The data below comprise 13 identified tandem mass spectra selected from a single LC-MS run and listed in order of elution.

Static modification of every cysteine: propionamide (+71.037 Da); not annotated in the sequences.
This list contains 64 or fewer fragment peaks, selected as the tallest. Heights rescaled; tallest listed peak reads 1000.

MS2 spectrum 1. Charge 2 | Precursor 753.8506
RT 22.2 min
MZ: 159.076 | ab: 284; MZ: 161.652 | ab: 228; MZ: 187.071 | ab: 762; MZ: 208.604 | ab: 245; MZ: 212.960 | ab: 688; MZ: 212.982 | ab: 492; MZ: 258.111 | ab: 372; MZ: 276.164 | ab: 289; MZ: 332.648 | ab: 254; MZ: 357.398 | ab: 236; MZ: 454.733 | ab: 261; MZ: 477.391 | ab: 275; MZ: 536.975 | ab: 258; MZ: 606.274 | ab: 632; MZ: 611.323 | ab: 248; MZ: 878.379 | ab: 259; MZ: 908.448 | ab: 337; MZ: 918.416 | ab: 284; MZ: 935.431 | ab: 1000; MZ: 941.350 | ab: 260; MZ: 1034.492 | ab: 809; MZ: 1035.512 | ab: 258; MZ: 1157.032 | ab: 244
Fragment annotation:
ion	m/z
y5	606.274
y8 +ETV	935.431
y9 +V	1034.492
b2 +GE	187.071
b3 +A	258.111
a2	159.076
Candidate: GEASQVETVSEENK [90%]
Molecular formula: C60H99N17O28
Monoisotopic mass: 1505.6845 Da
Mass error: +1.4 ppm
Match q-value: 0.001
Organism: Bos taurus
Residues whose order the peaks leave open: G1-E2, S4-Q5, E7-V9, S10-K14

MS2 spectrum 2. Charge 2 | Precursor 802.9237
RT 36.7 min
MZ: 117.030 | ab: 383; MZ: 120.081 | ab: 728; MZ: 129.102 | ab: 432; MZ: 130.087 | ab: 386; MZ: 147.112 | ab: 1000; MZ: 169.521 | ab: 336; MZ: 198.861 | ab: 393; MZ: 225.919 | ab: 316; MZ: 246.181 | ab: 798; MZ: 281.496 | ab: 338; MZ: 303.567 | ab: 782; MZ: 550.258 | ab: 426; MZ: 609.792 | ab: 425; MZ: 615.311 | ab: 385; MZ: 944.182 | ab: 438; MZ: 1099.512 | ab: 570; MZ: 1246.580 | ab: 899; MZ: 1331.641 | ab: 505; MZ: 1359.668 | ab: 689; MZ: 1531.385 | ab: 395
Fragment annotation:
ion	m/z
y1 +K	147.112
y2 +V	246.181
b5	615.311
b11	1099.512
b11(2+)	550.258
b12 +F	1246.580
b13 +L	1359.668
y1-18	129.102
y1-17	130.087
immonium F	120.081
Candidate: LRTDEGQQGGGFLVK [90%]
Molecular formula: C69H113N21O23
Monoisotopic mass: 1603.8318 Da
Mass error: +0.6 ppm
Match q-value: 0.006
Organism: Bos taurus
Residues whose order the peaks leave open: L1-E5, G6-G11

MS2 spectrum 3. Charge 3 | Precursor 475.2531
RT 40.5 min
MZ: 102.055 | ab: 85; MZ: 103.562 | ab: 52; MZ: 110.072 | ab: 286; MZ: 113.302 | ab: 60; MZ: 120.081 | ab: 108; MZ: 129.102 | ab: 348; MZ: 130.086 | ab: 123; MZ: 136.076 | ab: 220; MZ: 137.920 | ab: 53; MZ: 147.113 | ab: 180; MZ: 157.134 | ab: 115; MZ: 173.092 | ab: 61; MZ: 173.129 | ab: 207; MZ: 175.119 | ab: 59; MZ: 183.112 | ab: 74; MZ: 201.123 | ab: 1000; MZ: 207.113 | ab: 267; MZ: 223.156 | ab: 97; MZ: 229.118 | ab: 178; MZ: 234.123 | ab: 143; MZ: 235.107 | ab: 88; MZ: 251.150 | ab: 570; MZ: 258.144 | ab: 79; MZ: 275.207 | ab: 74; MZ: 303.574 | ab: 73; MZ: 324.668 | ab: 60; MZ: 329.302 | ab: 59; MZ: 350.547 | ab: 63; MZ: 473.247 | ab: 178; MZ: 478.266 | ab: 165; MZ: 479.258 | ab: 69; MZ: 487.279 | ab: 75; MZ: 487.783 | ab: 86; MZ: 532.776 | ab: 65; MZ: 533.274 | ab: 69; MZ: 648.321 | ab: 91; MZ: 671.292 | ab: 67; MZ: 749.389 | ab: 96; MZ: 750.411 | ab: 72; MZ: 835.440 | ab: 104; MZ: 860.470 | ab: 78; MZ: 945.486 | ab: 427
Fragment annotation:
ion	m/z
y1 +K	147.113
y2 +K	275.207
y5 +DEE	648.321
y8 +PSL	945.486
y8(2+)	473.247
b2 +DL	229.118
b4 +LH	479.258
y1-18	129.102
y1-17	130.086
y4-18(2+)	258.144
y9-18(2+)	532.776
a2	201.123
int. LH-28	223.156
int. LH	251.150
int. PSLDEE	671.292
immonium E	102.055
immonium H	110.072
y9-18(2+) M+1	533.274
Candidate: DLLHPSLDEEKK [90%]
Molecular formula: C62H102N16O22
Monoisotopic mass: 1422.7355 Da
Mass error: +1.4 ppm
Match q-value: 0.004
Residues whose order the peaks leave open: D1-L2, L3-H4, P5-L7, D8-E10

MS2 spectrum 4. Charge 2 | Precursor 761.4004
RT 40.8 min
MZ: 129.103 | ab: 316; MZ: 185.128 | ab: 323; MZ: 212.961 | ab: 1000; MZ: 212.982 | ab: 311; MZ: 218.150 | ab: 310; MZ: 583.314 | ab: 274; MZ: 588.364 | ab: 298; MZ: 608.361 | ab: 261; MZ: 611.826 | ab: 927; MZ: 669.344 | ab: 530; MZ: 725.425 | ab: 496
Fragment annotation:
ion	m/z
y2 +AK	218.150
y6	588.364
y7 +H	725.425
y11(2+)	583.314
y12(2+) +G	611.826
y13(2+) +D	669.344
b2 +IA	185.128
y1-18	129.103
Candidate: IADGPDEVHLSAVAK [90%]
Molecular formula: C66H108N18O23
Monoisotopic mass: 1520.7835 Da
Mass error: +1.8 ppm
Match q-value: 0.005
Organism: Bos taurus
Residues whose order the peaks leave open: I1-A2, P5-V8, L10-V13, A14-K15

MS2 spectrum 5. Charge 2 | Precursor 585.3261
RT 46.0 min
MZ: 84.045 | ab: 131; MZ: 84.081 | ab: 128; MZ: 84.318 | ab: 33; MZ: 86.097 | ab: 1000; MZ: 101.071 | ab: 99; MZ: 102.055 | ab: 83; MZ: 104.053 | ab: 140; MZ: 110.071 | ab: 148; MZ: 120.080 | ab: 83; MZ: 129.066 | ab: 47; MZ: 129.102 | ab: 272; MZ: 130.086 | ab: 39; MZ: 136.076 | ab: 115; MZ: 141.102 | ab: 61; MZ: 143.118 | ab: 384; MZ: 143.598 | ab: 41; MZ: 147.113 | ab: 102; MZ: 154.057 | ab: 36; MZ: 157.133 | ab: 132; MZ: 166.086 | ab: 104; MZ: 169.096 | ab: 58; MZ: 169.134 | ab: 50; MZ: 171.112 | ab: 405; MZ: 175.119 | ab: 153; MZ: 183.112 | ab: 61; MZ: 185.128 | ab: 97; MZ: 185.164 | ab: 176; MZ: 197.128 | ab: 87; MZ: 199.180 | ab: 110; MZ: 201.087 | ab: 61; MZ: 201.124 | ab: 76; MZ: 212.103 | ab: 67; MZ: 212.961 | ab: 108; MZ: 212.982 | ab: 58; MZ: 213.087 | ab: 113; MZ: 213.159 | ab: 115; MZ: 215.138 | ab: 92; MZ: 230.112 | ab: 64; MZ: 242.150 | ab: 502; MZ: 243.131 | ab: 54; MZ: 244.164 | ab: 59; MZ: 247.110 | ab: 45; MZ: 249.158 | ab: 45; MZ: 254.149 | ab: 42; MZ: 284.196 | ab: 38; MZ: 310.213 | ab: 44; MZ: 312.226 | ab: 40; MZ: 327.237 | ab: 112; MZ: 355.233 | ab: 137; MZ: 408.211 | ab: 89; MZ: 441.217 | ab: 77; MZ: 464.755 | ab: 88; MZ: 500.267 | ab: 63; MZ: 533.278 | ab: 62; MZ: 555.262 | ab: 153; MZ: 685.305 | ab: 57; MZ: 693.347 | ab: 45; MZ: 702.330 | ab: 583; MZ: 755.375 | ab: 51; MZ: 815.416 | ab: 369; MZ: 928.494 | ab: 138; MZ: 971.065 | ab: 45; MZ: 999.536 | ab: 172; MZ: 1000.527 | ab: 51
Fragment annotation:
ion	m/z
y1 +R	175.119
y3 +HE	441.217
y4 +N	555.262
y5 +F	702.330
y6 +I	815.416
y6(2+)	408.211
y7 +L	928.494
y7(2+)	464.755
y8 +A	999.536
y8(2+)	500.267
b2 +GI	171.112
b3 +A	242.150
b4 +L	355.233
y5-17	685.305
a2	143.118
a4	327.237
int. IA-28	157.133
int. IA	185.128
immonium E-18	84.045
immonium L/I	86.097
immonium E	102.055
immonium H	110.071
immonium F	120.080
Candidate: GIALIFNHER [99%]
Molecular formula: C53H84N16O14
Monoisotopic mass: 1168.6353 Da
Mass error: +2.0 ppm
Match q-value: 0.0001
Organism: Bos taurus
Residues whose order the peaks leave open: G1-I2, H8-E9

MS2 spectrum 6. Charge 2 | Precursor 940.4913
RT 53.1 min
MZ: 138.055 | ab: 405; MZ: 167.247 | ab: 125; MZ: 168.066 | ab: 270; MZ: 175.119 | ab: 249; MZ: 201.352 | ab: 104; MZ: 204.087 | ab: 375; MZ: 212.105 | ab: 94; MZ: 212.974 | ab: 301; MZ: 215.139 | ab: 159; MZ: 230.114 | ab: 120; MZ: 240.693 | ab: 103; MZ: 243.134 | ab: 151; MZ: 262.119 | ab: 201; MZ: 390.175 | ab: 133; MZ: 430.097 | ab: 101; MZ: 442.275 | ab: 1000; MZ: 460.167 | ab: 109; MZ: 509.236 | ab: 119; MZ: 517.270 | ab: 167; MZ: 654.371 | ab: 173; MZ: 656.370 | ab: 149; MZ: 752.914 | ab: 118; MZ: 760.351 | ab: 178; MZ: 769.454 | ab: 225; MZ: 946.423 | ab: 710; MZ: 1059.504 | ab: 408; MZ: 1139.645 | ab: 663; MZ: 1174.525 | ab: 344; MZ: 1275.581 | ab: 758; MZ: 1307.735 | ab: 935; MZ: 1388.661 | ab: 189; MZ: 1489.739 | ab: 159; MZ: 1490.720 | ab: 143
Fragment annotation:
ion	m/z
y1 +R	175.119
y4 +PAV	442.275
y6 +VD	656.370
y7 +L	769.454
y11	1139.645
y13 +PA	1307.735
y13(2+)	654.371
b2 +IE	243.134
a2	215.139
Candidate: IEEGGSPAPTTALVDPAVR [90%]
Molecular formula: C81H134N22O29
Monoisotopic mass: 1878.9687 Da
Mass error: -0.4 ppm
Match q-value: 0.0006
Residues whose order the peaks leave open: I1-E2, E3-S6, P7-A8, P9-A12, V14-D15, P16-V18
Another precursor seems to contribute: FNQTLTDIGENEGGIDR/2 at m/z 939.94, with b2 262.119, b3 390.175, y5 517.270, y9 946.423, y10 1059.504, y12 1275.581, y13 1388.661

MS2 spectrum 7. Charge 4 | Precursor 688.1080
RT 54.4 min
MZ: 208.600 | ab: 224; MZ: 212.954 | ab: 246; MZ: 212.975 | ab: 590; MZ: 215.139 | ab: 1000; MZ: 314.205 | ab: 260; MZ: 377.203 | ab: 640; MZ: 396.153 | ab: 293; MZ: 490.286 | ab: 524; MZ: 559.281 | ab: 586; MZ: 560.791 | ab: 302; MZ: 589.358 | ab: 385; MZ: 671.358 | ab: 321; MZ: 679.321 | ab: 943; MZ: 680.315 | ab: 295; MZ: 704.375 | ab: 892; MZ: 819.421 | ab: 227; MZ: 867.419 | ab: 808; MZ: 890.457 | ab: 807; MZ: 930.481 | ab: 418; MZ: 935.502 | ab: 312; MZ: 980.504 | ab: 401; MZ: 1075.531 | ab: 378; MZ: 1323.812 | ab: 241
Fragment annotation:
ion	m/z
y3 +TEK	377.203
y4 +I	490.286
y5 +V	589.358
y6 +D	704.375
y7 +W	890.457
y9 +GQ	1075.531
b2 +TI	215.139
b3 +V	314.205
b17(2+)	930.481
Candidate: TIVSSVNKRPDFQTTGQWDVITEK [90%]
Molecular formula: C121H193N33O40
Monoisotopic mass: 2748.4083 Da
Mass error: -1.9 ppm
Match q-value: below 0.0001
Organism: Bos taurus
Residues whose order the peaks leave open: T1-I2, S4-T15, G16-Q17, T22-K24

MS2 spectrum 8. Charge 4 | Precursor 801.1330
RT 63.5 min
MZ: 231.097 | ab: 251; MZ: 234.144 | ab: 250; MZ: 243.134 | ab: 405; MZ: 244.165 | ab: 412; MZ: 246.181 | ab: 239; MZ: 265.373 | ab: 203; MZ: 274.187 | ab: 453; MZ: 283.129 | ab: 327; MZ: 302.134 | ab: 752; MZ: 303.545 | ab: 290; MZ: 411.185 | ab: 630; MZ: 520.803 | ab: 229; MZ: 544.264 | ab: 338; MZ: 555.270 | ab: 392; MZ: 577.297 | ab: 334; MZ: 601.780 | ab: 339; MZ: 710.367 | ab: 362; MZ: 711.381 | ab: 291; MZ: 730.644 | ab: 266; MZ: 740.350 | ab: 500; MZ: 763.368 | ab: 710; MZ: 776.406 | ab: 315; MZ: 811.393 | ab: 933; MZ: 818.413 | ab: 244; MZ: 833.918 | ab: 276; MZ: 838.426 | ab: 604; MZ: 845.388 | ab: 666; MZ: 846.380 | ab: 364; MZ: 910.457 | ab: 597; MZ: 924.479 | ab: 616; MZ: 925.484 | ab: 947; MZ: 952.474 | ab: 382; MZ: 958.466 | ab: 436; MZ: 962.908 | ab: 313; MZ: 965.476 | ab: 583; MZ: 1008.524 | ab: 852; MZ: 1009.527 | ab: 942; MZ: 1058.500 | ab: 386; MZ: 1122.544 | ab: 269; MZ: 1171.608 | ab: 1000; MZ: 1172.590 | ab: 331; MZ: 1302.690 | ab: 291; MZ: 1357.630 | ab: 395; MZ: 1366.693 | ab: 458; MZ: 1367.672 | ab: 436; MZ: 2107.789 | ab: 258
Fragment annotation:
ion	m/z
y5	555.270
y7 +GQ	740.350
y8 +A	811.393
y9 +V	910.457
y13	1366.693
y15(2+) +GK	776.406
y16(2+) +D	833.918
y21(2+)	1122.544
b8	845.388
b9 +L	958.466
b10(2+) +E	544.264
b11(2+) +D	601.780
y13-64	1302.690
Candidate: FGTFHSPALEDADFDGKPM[+15.9949]VLVAGQYSTGK [90%]
Molecular formula: C144H213N35O46S
Monoisotopic mass: 3200.5125 Da
Mass error: -3.0 ppm
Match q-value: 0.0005
Organism: Bos taurus
Residues whose order the peaks leave open: F1-A8, A12-F14, G16-K17, P18-L21, G24-Q25, Y26-K30

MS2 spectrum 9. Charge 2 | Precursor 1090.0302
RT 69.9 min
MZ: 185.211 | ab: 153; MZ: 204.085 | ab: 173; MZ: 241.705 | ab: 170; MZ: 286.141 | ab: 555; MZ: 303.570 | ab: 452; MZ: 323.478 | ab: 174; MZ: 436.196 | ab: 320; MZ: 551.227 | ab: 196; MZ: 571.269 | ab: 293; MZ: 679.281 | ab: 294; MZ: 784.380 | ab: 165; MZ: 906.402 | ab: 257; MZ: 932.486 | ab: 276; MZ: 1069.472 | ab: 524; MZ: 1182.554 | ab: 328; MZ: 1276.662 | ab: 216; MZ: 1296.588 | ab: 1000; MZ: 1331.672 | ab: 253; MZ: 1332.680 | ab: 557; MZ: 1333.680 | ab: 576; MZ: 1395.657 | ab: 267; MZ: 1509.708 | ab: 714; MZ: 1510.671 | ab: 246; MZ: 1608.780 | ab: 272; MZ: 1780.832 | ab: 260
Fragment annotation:
ion	m/z
y3 +SCR	436.196
y4 +D	551.227
y5 +Q	679.281
y7 +NL	906.402
y8 +Y	1069.472
y9 +L	1182.554
y10 +N	1296.588
y11 +V	1395.657
y12 +N	1509.708
y13 +V	1608.780
y15 +GD	1780.832
b3 +VAD	286.141
b6 +LGD	571.269
b8 +VN	784.380
Candidate: VADLGDVNVNLYNLQDSCR [99%]
Molecular formula: C91H147N27O33S
Monoisotopic mass: 2178.0375 Da
Mass error: +3.8 ppm
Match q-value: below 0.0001
Organism: Bos taurus
Residues whose order the peaks leave open: V1-D3, G5-D6, N13-L14, S17-R19

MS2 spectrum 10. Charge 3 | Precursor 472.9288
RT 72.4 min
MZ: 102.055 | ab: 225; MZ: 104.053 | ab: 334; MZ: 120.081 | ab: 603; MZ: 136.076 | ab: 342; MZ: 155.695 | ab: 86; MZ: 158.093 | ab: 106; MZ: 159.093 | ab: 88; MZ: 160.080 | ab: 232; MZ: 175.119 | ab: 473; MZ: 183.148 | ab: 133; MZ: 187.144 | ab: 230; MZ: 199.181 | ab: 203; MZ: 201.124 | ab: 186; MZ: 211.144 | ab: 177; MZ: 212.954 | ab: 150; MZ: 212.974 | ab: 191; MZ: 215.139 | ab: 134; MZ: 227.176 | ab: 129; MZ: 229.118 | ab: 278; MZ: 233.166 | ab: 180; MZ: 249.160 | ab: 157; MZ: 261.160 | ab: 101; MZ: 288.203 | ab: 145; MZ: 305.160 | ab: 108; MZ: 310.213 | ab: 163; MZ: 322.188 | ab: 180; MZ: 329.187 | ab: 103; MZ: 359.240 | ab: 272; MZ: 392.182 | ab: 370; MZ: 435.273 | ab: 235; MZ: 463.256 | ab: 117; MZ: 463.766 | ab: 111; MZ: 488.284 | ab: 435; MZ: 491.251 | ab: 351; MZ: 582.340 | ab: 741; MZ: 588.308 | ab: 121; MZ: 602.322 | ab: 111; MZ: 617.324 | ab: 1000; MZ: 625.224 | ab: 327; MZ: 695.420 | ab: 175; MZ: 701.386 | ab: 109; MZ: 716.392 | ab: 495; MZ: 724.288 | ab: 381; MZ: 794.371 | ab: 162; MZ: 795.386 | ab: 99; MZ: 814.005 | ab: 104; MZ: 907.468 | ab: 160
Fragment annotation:
ion	m/z
y1 +R	175.119
y2 +L	288.203
y3 +A	359.240
y4 +E	488.284
y5 +E	617.324
y6 +V	716.392
y8(2+) +PL	463.766
b2 +VE	229.118
b3 +Y	392.182
b4 +V	491.251
b5 +P	588.308
b6 +L	701.386
y1-17	158.093
a2	201.124
a4	463.256
int. PL-28	183.148
int. PL	211.144
int. VPL	310.213
immonium E	102.055
immonium Y	136.076
Candidate: VEYVPLVEEALR [99%]
Molecular formula: C65H105N15O20
Monoisotopic mass: 1415.7660 Da
Mass error: -1.0 ppm
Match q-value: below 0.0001
Organism: Bos taurus
Residues whose order the peaks leave open: V1-E2
Another precursor seems to contribute: ADHGDEVLFLFR/3 at m/z 473.57, with y2 322.188, y3 435.273, y4 582.340, b6 625.224, y5 695.420, b7 724.288

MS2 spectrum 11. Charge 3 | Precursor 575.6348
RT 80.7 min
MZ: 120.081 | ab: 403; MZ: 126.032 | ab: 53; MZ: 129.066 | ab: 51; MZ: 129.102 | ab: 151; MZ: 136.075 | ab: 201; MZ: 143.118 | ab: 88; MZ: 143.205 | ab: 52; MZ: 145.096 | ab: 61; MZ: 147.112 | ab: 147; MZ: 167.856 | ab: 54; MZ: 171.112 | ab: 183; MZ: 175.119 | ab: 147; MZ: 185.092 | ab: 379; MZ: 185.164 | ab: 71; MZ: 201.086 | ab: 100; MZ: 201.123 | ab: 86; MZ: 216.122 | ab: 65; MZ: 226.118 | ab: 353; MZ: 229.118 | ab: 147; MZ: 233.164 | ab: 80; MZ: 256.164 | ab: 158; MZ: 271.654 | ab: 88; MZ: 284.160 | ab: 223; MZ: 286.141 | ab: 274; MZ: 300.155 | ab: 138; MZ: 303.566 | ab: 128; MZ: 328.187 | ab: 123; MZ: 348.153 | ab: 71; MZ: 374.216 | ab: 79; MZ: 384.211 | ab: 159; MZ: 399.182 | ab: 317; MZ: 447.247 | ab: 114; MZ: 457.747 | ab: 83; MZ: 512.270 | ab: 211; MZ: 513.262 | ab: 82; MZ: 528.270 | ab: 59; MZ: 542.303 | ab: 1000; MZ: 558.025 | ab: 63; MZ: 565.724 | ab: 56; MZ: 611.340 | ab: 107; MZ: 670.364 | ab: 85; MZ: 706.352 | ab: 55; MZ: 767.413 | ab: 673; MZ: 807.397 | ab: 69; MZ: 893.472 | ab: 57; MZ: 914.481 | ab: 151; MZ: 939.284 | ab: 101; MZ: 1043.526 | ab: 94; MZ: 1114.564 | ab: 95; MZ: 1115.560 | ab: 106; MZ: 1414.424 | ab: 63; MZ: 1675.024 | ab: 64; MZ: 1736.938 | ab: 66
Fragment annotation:
ion	m/z
y1 +R	175.119
y4 +GAA	374.216
y6 +PA	542.303
y6(2+)	271.654
y7 +Q	670.364
y8 +P	767.413
y8(2+)	384.211
y9 +F	914.481
y9(2+)	457.747
y10 +E	1043.526
y11 +A	1114.564
b2 +[+42.0106]-AA	185.092
b3 +V	284.160
b4 +D	399.182
b5 +L	512.270
b6 +V	611.340
y10-18(2+)	513.262
a3	256.164
int. AG	129.066
int. AV-28	143.118
int. AV	171.112
int. AE	201.086
int. DL-28	201.123
int. PQ	226.118
int. DL	229.118
int. AVD	286.141
int. VAE	300.155
int. VDL	328.187
int. AEF	348.153
immonium F	120.081
y11 M+1	1115.560
Candidate: [+42.0106]-AAVDLVAEFPQPAGAAR [99%]
Molecular formula: C77H121N21O24
Monoisotopic mass: 1723.8893 Da
Mass error: -3.9 ppm
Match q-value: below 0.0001
Organism: Bos taurus
Residues whose order the peaks leave open: A1-A2, P12-A13, G14-A16

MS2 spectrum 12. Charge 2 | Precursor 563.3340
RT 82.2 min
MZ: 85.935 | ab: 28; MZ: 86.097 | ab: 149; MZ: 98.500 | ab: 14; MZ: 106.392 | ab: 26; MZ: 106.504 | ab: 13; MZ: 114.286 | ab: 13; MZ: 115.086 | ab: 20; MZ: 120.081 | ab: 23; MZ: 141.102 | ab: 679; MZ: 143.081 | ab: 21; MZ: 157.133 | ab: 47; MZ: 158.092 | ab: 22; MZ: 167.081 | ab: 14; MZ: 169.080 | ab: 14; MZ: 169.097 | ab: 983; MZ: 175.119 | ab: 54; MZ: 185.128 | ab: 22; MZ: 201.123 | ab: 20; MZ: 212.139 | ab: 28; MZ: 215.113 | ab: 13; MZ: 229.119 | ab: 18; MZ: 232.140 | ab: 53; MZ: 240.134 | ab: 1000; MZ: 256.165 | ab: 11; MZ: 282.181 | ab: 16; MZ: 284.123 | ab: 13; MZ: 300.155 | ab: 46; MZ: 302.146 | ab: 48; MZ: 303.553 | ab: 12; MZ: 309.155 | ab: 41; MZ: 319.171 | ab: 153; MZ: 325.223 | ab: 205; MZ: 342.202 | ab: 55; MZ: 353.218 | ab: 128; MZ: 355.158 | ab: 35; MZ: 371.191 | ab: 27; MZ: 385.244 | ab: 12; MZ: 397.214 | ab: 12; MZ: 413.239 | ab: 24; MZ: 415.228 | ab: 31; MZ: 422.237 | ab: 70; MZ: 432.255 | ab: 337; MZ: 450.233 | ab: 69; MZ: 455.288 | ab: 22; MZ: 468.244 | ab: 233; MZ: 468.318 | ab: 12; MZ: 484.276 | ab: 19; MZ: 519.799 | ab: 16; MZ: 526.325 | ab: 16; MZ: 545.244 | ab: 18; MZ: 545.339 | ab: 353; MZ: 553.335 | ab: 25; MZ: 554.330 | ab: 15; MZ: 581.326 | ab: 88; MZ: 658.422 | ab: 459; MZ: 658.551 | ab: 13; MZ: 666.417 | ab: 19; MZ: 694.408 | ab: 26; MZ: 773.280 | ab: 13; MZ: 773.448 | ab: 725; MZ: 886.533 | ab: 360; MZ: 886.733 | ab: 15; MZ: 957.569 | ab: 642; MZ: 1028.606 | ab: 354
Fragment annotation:
ion	m/z
y1 +R	175.119
y3 +EK	432.255
y4 +L	545.339
y5 +L	658.422
b3 +EQI	371.191
b4 +P	468.244
b5 +L	581.326
b6 +L	694.408
y1-17	158.092
y3-17	415.228
b4-18	450.233
a5	553.335
a6	666.417
precursor-18(2+)	554.330
immonium L/I	86.097
Candidate: EQIPLLEKR [90%]
Molecular formula: C50H88N14O15
Monoisotopic mass: 1124.6554 Da
Mass error: -1.7 ppm
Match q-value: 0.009
Organism: Bos taurus
Residues whose order the peaks leave open: E1-I3, E7-K8

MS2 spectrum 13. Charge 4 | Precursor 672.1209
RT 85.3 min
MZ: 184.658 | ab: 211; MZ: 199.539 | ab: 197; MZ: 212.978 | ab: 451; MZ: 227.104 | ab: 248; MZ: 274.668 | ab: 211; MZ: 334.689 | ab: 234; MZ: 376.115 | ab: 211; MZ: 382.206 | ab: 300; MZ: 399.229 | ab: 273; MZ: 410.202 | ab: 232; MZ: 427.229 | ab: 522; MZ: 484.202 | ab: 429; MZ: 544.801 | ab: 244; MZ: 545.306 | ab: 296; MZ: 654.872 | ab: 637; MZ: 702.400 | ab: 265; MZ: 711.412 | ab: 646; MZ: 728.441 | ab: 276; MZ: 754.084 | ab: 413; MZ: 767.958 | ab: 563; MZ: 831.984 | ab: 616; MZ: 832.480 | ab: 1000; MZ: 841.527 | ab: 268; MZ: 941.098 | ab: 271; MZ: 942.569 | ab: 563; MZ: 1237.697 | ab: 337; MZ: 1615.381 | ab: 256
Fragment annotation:
ion	m/z
y6	728.441
y7 +L	841.527
y8 +T	942.569
y11 +GTH	1237.697
y12(2+) +A	654.872
y13(2+) +I	711.412
y14(2+) +L	767.958
y16(2+) +GA	831.984
b5	427.229
b5-17	410.202
int. PE	227.104
int. PEEQ	484.202
y16(2+) M+1	832.480
Candidate: AGANLPEEQLGALIAGTHTLLQQALR [90%]
Molecular formula: C117H197N35O37
Monoisotopic mass: 2684.4610 Da
Mass error: -2.4 ppm
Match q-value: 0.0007
Organism: Bos taurus
Residues whose order the peaks leave open: A1-L5, P6-L10, G11-A12, G16-H18, L21-R26

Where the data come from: Taxonomy: Bos taurus. Conditions of this sample: strain: German Holstein; material: kidney cortex and medulla; medium: total mixed ration, 15% crude protein. Digested with trypsin. These spectra were measured on Q Exactive HF.